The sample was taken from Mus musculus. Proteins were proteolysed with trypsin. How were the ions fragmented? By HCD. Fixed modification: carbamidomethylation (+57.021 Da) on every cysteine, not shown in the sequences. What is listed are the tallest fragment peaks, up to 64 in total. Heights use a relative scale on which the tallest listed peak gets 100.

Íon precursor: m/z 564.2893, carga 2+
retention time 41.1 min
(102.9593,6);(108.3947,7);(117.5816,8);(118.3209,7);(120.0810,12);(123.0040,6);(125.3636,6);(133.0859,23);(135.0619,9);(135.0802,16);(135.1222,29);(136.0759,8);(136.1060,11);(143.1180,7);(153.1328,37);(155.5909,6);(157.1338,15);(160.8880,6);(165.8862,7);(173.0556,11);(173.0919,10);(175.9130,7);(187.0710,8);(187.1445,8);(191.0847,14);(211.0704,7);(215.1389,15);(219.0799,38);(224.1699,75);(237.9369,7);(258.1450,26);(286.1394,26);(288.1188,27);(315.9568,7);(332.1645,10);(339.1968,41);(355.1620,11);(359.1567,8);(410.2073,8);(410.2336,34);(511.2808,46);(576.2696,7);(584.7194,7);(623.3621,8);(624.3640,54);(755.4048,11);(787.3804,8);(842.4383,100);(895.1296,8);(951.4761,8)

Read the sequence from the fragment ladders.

Precursor m/z 564.2893 at 2+ works out to 1126.564 Da neutral mass.

y ions read from the C-terminal end; the starting point is water plus a proton (19.018):
y1 153.1328: +134.1150 = K(+6.02)
y2 224.1699: +71.0371 = A
y3 339.1968: +115.0269 = D
y4 410.2336: +71.0368 = A
y5 511.2808: +101.0472 = T
y6 624.3640: +113.0832 = L/I
y7 755.4048: +131.0408 = M
y8 842.4383: +87.0335 = S
From the end of the y ladder to the whole peptide (MH+): 285.13 = a gap that could be E + R, or V + W

b-ion series, N-terminus onward, starting at 1.007 (a proton):
b2 173.0556: +172.0483 = a gap that could be D + G
b3 286.1394: +113.0838 = L/I

That gives {172.0483}LSMLTADAK[+6.0201]; these steps do not settle the rest. I and L are not distinguished.

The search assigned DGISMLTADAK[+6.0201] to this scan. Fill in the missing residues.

DG weighs 172.048, for the gap of 172.0483.
Calculated mass 1126.564 Da; observed 1126.564 Da.

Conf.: secure, 99%
Fragment matches:
ion	m/z
y1-H2O	135.1222
y1-NH3	136.1060
y1	153.1328
b2	173.0556
int. TA	173.0919
int. AD	187.0710
int. LT-CO	187.1445
int. SM-CO	191.0847
int. LT	215.1389
int. SM	219.0799
y2	224.1699
a3	258.1450
b3	286.1394
int. TAD	288.1188
int. ISM	332.1645
y3	339.1968
b4-H2O	355.1620
int. TADA	359.1567
y4	410.2336
y5	511.2808
y6	624.3640
y7	755.4048
y8	842.4383